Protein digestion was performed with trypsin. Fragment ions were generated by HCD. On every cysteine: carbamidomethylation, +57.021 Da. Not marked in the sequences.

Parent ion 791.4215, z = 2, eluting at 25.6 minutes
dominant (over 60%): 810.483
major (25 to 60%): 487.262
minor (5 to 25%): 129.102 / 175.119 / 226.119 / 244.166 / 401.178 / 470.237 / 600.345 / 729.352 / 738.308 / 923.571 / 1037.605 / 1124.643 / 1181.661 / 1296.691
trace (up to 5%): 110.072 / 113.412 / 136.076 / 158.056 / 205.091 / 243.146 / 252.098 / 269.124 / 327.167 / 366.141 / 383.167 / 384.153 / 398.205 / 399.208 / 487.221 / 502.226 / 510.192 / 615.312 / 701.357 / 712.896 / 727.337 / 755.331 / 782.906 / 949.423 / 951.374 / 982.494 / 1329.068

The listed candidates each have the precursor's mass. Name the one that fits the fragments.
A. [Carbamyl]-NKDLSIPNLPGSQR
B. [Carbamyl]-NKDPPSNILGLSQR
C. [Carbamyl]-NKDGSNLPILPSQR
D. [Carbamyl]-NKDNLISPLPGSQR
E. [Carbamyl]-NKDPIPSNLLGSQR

(C)
Count the b and y ions that match: 6 for A, 6 for B, 13 for C, 6 for D and 7 for E.

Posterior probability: 90%
Labelled peaks: [(175.119, "y1+"), (487.262, "y4+"), (600.345, "y5+"), (810.483, "y7+"), (923.571, "y8+"), (1037.605, "y9+"), (1124.643, "y10+"), (1181.661, "y11+"), (1296.691, "y12+"), (712.896, "y13++"), (158.056, "b1+"), (401.178, "b3+"), (982.494, "b9+"), (470.237, "y4-NH3+"), (269.124, "b2-NH3+"), (383.167, "b3-H2O+"), (384.153, "b3-NH3+"), (755.331, "b7-NH3+"), (782.906, "parent-NH3++")]